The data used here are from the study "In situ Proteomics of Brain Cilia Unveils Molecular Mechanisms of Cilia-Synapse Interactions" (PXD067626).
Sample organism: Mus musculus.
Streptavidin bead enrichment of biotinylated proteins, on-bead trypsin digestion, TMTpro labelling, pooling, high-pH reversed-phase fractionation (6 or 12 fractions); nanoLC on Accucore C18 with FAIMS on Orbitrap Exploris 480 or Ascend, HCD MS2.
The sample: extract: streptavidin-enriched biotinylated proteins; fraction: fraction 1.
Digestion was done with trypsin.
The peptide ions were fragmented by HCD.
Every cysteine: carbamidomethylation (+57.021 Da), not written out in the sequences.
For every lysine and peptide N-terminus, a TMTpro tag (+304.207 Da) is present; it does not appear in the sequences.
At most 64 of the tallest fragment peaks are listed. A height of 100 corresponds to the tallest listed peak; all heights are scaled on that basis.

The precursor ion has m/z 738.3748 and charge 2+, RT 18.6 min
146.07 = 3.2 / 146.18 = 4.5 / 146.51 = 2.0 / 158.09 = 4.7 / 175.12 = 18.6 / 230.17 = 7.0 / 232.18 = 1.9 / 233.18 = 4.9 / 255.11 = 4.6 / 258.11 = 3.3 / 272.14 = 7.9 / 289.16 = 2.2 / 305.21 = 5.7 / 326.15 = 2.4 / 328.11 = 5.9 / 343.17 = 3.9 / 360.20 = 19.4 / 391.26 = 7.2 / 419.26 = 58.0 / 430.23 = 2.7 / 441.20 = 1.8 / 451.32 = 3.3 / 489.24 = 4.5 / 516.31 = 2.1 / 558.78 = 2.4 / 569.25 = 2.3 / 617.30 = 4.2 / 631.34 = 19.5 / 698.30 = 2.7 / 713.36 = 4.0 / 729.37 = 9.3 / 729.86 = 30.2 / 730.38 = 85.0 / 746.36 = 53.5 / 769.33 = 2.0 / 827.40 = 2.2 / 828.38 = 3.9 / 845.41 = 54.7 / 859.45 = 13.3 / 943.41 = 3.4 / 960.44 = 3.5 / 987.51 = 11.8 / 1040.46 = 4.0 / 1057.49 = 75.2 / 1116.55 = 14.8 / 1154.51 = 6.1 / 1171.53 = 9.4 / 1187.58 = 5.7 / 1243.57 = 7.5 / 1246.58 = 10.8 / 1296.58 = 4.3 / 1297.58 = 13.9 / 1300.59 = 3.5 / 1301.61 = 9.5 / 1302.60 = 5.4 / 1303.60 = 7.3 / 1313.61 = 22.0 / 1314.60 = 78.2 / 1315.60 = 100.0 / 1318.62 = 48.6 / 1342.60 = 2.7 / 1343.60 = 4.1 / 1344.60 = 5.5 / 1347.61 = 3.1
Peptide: NPDDLQEANR (high)
Precursor error: +0.9 ppm; Backbone bonds with an ion: 9 of 9; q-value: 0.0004; Observed mass: 1474.735 Da
Explained peaks:
146.07 = 3.2 [none] / 146.18 = 4.5 [none] / 146.51 = 2.0 [none] / 158.09 = 4.7 [y_1-NH3] / 175.12 = 18.6 [y_1] / 230.17 = 7.0 [none] / 232.18 = 1.9 [none] / 233.18 = 4.9 [none] / 255.11 = 4.6 [none] / 258.11 = 3.3 [QE internal] / 272.14 = 7.9 [y_2-NH3] / 289.16 = 2.2 [y_2] / 305.21 = 5.7 [tag ion] / 326.15 = 2.4 [none] / 328.11 = 5.9 [PDD internal] / 343.17 = 3.9 [y_3-NH3] / 360.20 = 19.4 [y_3] / 391.26 = 7.2 [a_1] / 419.26 = 58.0 [b_1] / 430.23 = 2.7 [none] / 441.20 = 1.8 [PDDL internal] / 451.32 = 3.3 [none] / 489.24 = 4.5 [y_4] / 516.31 = 2.1 [b_2] / 558.78 = 2.4 [none] / 569.25 = 2.3 [PDDLQ internal] / 617.30 = 4.2 [y_5] / 631.34 = 19.5 [b_3] / 698.30 = 2.7 [PDDLQE internal] / 713.36 = 4.0 [y_6-NH3] / 729.37 = 9.3 [precursor-H2O(2+)] / 729.86 = 30.2 [precursor-NH3(2+)] / 730.38 = 85.0 [y_6] / 746.36 = 53.5 [b_4] / 769.33 = 2.0 [none] / 827.40 = 2.2 [y_7-H2O] / 828.38 = 3.9 [y_7-NH3] / 845.41 = 54.7 [y_7] / 859.45 = 13.3 [b_5] / 943.41 = 3.4 [y_8-NH3] / 960.44 = 3.5 [y_8] / 987.51 = 11.8 [b_6] / 1040.46 = 4.0 [y_9-NH3] / 1057.49 = 75.2 [y_9] / 1116.55 = 14.8 [b_7] / 1154.51 = 6.1 [none] / 1171.53 = 9.4 [none] / 1187.58 = 5.7 [b_8] / 1243.57 = 7.5 [none] / 1246.58 = 10.8 [none] / 1296.58 = 4.3 [none] / 1297.58 = 13.9 [none] / 1300.59 = 3.5 [none] / 1301.61 = 9.5 [none] / 1302.60 = 5.4 [none] / 1303.60 = 7.3 [none] / 1313.61 = 22.0 [none] / 1314.60 = 78.2 [none] / 1315.60 = 100.0 [none] / 1318.62 = 48.6 [none] / 1342.60 = 2.7 [none] / 1343.60 = 4.1 [none] / 1344.60 = 5.5 [none] / 1347.61 = 3.1 [none]